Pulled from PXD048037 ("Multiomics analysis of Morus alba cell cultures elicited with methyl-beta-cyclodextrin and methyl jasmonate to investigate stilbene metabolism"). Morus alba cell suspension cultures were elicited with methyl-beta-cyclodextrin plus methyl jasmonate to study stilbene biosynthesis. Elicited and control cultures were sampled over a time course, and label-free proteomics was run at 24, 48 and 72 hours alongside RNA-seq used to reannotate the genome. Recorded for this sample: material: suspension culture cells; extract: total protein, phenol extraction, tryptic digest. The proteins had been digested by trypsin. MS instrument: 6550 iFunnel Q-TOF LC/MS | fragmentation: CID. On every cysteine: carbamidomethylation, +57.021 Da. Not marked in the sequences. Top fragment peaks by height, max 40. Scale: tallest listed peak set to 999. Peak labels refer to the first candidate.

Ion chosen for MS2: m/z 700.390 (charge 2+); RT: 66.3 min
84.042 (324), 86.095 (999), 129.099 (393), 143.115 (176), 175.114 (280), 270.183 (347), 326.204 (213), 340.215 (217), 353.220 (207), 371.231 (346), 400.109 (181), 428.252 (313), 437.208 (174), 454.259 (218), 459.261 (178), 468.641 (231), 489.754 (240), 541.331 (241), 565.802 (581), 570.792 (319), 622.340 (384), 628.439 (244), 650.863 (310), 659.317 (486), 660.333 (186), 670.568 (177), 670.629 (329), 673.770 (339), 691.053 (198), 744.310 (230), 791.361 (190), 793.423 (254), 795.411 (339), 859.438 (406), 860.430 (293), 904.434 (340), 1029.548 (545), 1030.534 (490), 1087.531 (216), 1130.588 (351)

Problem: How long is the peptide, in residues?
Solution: Its length is 13 residues.

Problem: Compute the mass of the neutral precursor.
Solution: First m/z − 1.00728, then × 2: 1398.765 Da.

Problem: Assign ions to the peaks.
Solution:
659.317: y5
859.438: y7 +TV
1029.548: y9 +GL
1130.588: y10 +T
565.802: y10++
622.340: y11++ +L
650.863: y12++ +G
270.183: b3 +VGL
371.231: b4 +T
428.252: b5 +G
541.331: b6 +L
353.220: b4-H2O
86.095: immonium L/I

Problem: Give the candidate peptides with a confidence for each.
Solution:
  VGLTGLTVAEHFR, 0.99

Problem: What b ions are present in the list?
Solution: b3, b4, b5 and b6.

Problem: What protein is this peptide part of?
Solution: ATP synthase subunit beta (L484_025862, W9R2H6, Morus notabilis), residues 308 to 320.

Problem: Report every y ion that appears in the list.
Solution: y5, y7, y9, y10, y11 and y12.

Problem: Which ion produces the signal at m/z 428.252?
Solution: The identity of the m/z 428.252 peak is b5: the first 5 residues (VGLTG), charge 1+.